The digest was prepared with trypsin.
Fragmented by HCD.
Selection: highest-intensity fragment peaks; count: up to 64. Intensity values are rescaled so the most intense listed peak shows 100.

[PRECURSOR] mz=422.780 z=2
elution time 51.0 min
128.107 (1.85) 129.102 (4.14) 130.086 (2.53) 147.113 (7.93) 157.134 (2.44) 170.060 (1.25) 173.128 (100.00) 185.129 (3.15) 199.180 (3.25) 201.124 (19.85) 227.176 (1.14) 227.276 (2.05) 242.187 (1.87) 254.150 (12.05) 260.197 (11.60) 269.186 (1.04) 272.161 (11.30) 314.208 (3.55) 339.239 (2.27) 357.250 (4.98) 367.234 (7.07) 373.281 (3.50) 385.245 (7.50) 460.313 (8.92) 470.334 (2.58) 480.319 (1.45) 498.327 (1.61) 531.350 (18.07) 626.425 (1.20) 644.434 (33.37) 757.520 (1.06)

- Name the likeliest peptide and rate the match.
  SLLASLLK (confidence 0.99)

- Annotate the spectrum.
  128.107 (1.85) [none] 129.102 (4.14) [y(1)-H2O] 130.086 (2.53) [y(1)-NH3] 147.113 (7.93) [y(1)] 157.134 (2.44) [internal-LA-CO] 170.060 (1.25) [none] 173.128 (100.00) [a(2)] 185.129 (3.15) [internal-LA] 199.180 (3.25) [internal-LL-CO] 201.124 (19.85) [b(2)] 227.176 (1.14) [internal-LL] 227.276 (2.05) [none] 242.187 (1.87) [y(2)-H2O] 254.150 (12.05) [internal-LAS-H2O] 260.197 (11.60) [y(2)] 269.186 (1.04) [none] 272.161 (11.30) [internal-LAS] 314.208 (3.55) [b(3)] 339.239 (2.27) [none] 357.250 (4.98) [a(4)] 367.234 (7.07) [b(4)-H2O] 373.281 (3.50) [y(3)] 385.245 (7.50) [b(4)] 460.313 (8.92) [y(4)] 470.334 (2.58) [none] 480.319 (1.45) [none] 498.327 (1.61) [none] 531.350 (18.07) [y(5)] 626.425 (1.20) [y(6)-H2O] 644.434 (33.37) [y(6)] 757.520 (1.06) [y(7)]

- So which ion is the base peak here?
  m/z 173.128 represents a(2), namely the first 2 residues (SL), charge 1+, minus CO.

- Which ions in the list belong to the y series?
  y1, y2, y3, y4, y5, y6 and y7.